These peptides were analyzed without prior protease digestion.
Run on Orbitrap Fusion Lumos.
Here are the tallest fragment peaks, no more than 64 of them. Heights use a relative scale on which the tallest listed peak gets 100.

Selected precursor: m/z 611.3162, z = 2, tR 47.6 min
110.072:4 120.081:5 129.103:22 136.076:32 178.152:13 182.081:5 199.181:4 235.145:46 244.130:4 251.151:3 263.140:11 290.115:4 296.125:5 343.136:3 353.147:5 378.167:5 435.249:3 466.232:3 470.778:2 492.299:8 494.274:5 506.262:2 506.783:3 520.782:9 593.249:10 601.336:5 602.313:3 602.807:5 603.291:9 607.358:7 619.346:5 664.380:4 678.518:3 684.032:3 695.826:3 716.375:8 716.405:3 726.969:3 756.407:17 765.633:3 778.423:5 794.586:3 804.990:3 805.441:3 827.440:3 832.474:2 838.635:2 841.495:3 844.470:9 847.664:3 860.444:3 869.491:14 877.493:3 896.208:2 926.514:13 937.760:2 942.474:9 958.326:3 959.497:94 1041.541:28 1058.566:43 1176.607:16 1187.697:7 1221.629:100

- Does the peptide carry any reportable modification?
  None.

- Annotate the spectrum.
  y1 +Y	182.081
y2 +N	296.125
y3 +G	353.147
y4 +I	466.232
y5 +H	603.291
y6 +I	716.375
y7 +K	844.470
y8 +D	959.497
y9 +V	1058.566
b2 +YV	263.140
b3 +D	378.167
b4 +K	506.262
b5 +I	619.346
b6 +H	756.407
b7 +I	869.491
b7²⁺	435.249
b8 +G	926.514
b9²⁺ +N	520.782
y7-NH3	827.440
y8-NH3	942.474
y9-NH3	1041.541
b5-H2O	601.336
a2	235.145
a7	841.495
prec-H2O²⁺	602.313
prec-NH3²⁺	602.807
prec	1221.629
int. DK	244.130
int. IH	251.151
int. DKIH	494.274
H immonium	110.072
Y immonium	136.076

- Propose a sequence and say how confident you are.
  1. YVDKIHIGNY (secure, 99%)

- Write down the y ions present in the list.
  y1, y2, y3, y4, y5, y6, y7, y8 and y9.

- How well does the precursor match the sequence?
  Theoretical m/z 611.3168; mass error -0.9 ppm.

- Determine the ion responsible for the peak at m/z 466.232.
  mz=466.232; ion=y4; description=the last 4 residues (IGNY), charge 1+

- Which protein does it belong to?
  Histone acetyltransferase KAT8 (KAT8, Q9H7Z6), residues 178 to 187.